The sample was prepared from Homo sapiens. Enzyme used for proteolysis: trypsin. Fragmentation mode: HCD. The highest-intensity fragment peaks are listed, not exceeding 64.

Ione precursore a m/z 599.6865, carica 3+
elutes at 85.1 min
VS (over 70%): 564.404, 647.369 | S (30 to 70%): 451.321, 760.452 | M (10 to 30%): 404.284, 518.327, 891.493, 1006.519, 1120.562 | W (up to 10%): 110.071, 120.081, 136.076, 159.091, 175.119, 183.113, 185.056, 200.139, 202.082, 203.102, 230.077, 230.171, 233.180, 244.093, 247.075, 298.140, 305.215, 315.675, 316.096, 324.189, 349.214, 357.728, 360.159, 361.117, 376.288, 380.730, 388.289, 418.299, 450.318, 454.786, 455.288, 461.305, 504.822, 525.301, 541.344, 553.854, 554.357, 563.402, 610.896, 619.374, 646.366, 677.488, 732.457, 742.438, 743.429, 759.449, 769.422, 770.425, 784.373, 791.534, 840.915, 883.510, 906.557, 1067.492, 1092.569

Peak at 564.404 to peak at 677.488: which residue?
The peaks are 113.084 apart, matching leucine or isoleucine (L/I) with residue mass 113.084.

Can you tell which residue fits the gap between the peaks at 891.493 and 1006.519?
The spacing of 115.026 matches aspartate (D), whose residue mass is 115.027.

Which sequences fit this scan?
(tmtpro)-VNELMDNIIK(tmtpro)
ID confidence: 0.99

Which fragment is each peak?
202.082: DN-CO internal
230.077: DN internal
244.093: NE internal
247.075: MD internal
305.215: cleaved tag
360.159: LMD internal
361.117: MDN internal
376.288: a1
404.284: b1
451.321: y1
518.327: b2
564.404: y2
619.374: a3
647.369: b3
677.488: y3
732.457: a4
742.438: b4-H2O
743.429: b4-NH3
760.452: b4
791.534: y4
891.493: b5
906.557: y5
1006.519: b6
1092.569: a7
1120.562: b7

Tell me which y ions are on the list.
y1, y2, y3, y4 and y5.

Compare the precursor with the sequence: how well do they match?
Theory gives m/z 599.6860; the error is then +0.8 ppm.